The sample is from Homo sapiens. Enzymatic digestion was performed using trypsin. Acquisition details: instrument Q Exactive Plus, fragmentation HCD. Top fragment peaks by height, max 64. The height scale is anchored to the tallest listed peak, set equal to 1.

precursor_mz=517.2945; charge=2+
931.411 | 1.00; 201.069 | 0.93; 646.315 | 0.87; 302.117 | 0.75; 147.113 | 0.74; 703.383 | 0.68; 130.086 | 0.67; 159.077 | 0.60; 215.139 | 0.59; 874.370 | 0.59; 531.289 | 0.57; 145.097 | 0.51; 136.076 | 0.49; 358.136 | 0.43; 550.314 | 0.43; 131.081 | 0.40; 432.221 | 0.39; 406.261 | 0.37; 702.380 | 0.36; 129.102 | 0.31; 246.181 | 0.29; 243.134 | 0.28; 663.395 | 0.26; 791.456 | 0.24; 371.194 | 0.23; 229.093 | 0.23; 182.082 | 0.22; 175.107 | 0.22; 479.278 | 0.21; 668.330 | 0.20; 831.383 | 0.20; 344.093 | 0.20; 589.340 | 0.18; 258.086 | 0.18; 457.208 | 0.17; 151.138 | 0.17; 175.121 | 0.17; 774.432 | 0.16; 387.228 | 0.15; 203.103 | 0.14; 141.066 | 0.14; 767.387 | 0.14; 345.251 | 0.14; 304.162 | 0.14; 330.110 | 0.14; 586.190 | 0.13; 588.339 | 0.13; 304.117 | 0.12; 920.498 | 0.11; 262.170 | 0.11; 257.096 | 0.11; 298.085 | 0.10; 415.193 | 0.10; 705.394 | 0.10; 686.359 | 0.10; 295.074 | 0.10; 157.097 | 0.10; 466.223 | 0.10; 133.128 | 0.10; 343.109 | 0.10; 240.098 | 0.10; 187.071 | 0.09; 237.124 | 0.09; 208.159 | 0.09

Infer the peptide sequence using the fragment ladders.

The 2+ precursor ion, m/z 517.2945, has neutral mass 1032.574 Da.

y series, read from the C-terminus, beginning at water plus a proton (19.018):
y1 151.138: +132.120 = K(+4.03)
y? 479.278: +328.140 = a stretch of undetermined residues
y? 550.314: +71.036 = A
y? 663.395: +113.081 = L/I
y? 791.456: +128.061 = Q
y? 920.498: +129.042 = E
Delta mass, final y ion to intact peptide (MH+): 113.08 = L/I

b ladder from the N-terminus, baseline proton = 1.007:
b2 243.134: +242.127 = possibly E + L/I, or K + N (order not shown)
b3 371.194: +128.060 = Q

Result: LEQLA{328.140}K[Label:2H(4)], incomplete where a mass is shown. Read L as L or I.

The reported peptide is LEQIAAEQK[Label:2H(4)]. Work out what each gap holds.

AEQ weighs 328.138, for the gap of 328.140.
Whole peptide: calculated 1032.575 Da, measured 1032.574.

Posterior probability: 99%
Explained peaks:
m/z 151.138: y1
m/z 479.278: y4
m/z 550.314: y5
m/z 663.395: y6
m/z 791.456: y7
m/z 920.498: y8
m/z 243.134: b2
m/z 371.194: b3
m/z 133.128: y1-H2O
m/z 262.170: y2-NH3
m/z 774.432: y7-NH3
m/z 387.228: y7-H2O^2
m/z 215.139: a2